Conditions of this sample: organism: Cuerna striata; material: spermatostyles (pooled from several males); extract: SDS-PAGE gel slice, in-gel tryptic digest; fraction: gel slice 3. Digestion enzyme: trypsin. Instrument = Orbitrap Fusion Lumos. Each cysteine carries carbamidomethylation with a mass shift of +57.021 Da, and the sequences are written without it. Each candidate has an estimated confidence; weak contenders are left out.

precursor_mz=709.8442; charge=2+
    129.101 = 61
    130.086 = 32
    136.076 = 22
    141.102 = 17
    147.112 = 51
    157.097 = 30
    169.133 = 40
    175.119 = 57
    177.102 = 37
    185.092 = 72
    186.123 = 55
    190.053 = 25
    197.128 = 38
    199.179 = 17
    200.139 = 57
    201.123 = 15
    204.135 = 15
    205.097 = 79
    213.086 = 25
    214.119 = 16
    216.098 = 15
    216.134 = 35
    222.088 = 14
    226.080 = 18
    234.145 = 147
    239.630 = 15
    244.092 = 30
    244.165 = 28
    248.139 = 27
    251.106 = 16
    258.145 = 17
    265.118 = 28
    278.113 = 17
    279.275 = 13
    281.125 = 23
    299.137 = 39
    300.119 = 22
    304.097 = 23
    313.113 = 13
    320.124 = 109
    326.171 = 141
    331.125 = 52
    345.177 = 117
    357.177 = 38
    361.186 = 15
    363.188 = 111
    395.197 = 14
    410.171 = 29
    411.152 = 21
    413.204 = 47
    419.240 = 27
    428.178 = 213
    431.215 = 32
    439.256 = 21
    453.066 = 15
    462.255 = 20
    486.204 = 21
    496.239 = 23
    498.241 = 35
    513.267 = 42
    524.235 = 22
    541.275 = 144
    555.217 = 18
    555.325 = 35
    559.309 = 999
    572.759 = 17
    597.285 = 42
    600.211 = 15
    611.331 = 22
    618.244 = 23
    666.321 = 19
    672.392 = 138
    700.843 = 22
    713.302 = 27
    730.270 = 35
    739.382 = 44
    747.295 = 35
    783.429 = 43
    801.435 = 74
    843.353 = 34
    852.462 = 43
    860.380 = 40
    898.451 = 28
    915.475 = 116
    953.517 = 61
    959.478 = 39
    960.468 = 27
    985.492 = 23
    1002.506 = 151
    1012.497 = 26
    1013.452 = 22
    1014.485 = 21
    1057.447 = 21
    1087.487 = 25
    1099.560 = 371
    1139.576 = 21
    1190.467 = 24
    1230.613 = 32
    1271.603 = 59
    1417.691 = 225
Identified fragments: y1-18 (129.10); y1-17 (130.09); y1 (147.11); internal PS-28 (157.10); internal PV-28 (169.13); a2 (177.10); internal PS (185.09); internal PV (197.13); b2 (205.10); internal DP (213.09); internal NE-28 (216.10); y2-18 (216.13); internal NE-18 (226.08); y2 (234.15); internal NE (244.09); internal PSN-18 (281.13); internal PSN (299.14); internal DPS (300.12); internal SNE-18 (313.11); b3 (320.12); internal PVE (326.17); internal SNE (331.13); y3-18 (345.18); internal NEI (357.18); y3 (363.19); internal PVES (413.20); internal PSNE (428.18); internal EIPV (439.26); y4 (462.26); b5-18 (486.20); y10-18^2+ (541.28); y5 (559.31); b6 (618.24); y6 (672.39); prec-18^2+ (700.84); b7-17 (730.27); b7 (747.30); y7-18 (783.43); y7 (801.44); b8-17 (843.35); b8 (860.38); y8-17 (898.45); y8 (915.48); y9-17 (985.49); y9 (1002.51); y10 (1099.56); y12 (1271.60)
Suggested sequence: FGDPSNEIPVESK [99%]
Chemical formula: C62H95N15O23; Intensity explained: 72%; Bonds covered: 12 of 12; Observed mass: 1417.674 Da